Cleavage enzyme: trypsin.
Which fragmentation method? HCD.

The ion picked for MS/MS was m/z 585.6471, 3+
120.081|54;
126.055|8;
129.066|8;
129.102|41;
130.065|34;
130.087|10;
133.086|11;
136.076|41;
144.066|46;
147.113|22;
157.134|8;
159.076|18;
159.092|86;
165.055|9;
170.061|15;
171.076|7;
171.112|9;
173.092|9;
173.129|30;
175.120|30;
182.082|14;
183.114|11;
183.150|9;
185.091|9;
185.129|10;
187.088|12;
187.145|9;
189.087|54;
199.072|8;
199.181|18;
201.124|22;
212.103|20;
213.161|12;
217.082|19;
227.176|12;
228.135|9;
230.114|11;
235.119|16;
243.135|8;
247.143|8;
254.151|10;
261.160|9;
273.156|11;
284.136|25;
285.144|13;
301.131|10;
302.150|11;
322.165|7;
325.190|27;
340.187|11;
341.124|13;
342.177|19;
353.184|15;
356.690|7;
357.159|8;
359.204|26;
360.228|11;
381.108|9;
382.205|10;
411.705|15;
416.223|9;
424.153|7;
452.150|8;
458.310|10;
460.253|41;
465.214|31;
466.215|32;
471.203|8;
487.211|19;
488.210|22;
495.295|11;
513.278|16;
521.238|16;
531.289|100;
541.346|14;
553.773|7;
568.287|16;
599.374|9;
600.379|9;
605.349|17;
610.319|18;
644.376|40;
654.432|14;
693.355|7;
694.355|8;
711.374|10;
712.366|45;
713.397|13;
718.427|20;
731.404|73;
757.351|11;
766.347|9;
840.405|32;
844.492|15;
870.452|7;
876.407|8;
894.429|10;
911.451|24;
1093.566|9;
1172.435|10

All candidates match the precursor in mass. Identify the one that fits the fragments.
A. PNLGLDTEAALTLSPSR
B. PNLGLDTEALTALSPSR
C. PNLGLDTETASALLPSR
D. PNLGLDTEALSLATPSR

Answer: D
Per candidate, the matched b and y ions number 11 for A, 12 for B, 9 for C and 15 for D.

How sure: near certain
Assignments: 175.120 = y1 +R | 359.204 = y3 +PS | 460.253 = y4 +T | 531.289 = y5 +A | 644.376 = y6 +L | 731.404 = y7 +S | 844.492 = y8 +L | 212.103 = b2 +PN | 325.190 = b3 +L | 382.205 = b4 +G | 495.295 = b5 +L | 610.319 = b6 +D | 711.374 = b7 +T | 840.405 = b8 +E | 911.451 = b9 +A | 342.177 = y3-NH3 | 513.278 = y5-H2O | 713.397 = y7-H2O | 693.355 = b7-H2O | 894.429 = b9-NH3 | 1093.566 = b11-H2O